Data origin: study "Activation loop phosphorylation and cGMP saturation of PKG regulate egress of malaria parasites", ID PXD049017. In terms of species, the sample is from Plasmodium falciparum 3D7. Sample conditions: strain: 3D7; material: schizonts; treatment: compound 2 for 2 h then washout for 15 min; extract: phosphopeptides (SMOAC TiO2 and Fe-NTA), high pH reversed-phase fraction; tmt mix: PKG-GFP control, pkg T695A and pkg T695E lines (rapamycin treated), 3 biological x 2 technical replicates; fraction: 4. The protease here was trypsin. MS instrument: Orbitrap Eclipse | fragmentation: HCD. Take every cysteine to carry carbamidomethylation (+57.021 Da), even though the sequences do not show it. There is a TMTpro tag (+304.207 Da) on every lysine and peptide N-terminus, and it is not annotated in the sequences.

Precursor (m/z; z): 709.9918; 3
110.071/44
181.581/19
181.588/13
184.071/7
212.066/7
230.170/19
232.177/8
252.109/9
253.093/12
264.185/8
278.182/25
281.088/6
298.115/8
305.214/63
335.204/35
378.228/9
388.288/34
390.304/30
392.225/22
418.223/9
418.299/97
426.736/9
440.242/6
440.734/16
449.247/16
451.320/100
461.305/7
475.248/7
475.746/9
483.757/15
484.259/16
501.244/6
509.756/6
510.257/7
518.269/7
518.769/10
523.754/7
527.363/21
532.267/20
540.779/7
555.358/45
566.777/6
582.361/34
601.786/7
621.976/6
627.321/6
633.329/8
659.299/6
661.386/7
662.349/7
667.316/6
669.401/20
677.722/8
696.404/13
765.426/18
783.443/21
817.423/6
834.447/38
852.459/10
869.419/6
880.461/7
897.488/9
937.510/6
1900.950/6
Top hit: LHNNNS(+79.97)NSS(+79.97)NMK - 99%
Molecular formula: C68[13C]14H138N22[15N]4O33P2S; Error: +3.2 ppm; Intensity explained: 66%; From protein: Uncharacterized protein (PF3D7_1227600, Q8I5E2); Location: 199-210; Taxon: Plasmodium falciparum; Neutral mass: 2126.954 Da
Peak identities: 110.071 (imm H), 252.109 (int(HN)), 278.182 (b2^2+), 305.214 (whole tag), 335.204 (b3^2+), 390.304 (a1), 392.225 (b4^2+), 418.299 (b1), 426.736 (y5-H3PO4^2+), 440.242 (b5-H2O^2+), 440.734 (b5-NH3^2+), 449.247 (b5^2+), 451.320 (y1), 483.757 (b6-H3PO4^2+), 484.259 (b6-H3PO4^2+ M+1), 527.363 (a2), 540.779 (b7-H3PO4^2+), 555.358 (b2), 582.361 (y2), 669.401 (b3), 696.404 (y3), 765.426 (b4-H2O), 783.443 (b4), 852.459 (y5-H3PO4), 880.461 (b5-NH3), 897.488 (b5)